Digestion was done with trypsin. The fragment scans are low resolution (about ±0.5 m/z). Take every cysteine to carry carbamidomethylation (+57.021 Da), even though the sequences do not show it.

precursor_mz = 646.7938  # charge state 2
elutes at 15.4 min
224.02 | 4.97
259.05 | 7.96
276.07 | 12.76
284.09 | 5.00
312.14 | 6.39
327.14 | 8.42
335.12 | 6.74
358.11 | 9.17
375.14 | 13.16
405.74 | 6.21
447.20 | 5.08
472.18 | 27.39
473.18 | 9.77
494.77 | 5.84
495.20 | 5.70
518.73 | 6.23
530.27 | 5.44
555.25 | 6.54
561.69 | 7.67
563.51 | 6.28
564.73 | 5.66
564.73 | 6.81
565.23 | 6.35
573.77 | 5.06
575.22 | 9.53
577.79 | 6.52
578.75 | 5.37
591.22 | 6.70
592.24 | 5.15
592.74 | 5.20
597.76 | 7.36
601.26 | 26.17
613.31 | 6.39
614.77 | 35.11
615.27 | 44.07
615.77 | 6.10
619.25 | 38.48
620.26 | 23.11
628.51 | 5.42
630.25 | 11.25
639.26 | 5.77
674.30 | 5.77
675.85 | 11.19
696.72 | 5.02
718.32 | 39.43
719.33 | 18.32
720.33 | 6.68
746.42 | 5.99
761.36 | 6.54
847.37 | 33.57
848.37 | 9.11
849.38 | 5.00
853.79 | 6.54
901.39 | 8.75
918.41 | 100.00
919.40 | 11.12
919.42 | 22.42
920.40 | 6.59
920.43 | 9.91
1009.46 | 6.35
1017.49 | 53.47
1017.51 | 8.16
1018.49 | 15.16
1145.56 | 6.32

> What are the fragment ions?
918.41 -> y7; 1017.49 -> y8; 718.32 -> y5; 619.25 -> y4; 847.37 -> y6; 472.18 -> y3; 601.26 -> y4-H2O; 719.33 -> y5 13C; 375.14 -> b3; 276.07 -> b2; 919.40 -> y7 13C; 473.18 -> y3 13C; 575.22 -> b5; 358.11 -> b3-NH3; 848.37 -> y6 13C; 901.39 -> y7-NH3; 259.05 -> b2-NH3; 335.12 -> y2; 1145.56 -> y9; 674.30 -> b6

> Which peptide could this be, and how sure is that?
{"M[+15.9949]QVAEVFHCR": "99%"}

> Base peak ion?
m/z: 918.41 | Ion: y7 | Description: the last 7 residues (AEVFHCR), charge 1+

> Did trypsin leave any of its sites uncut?
Zero.

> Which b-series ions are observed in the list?
b2, b3, b5 and b6.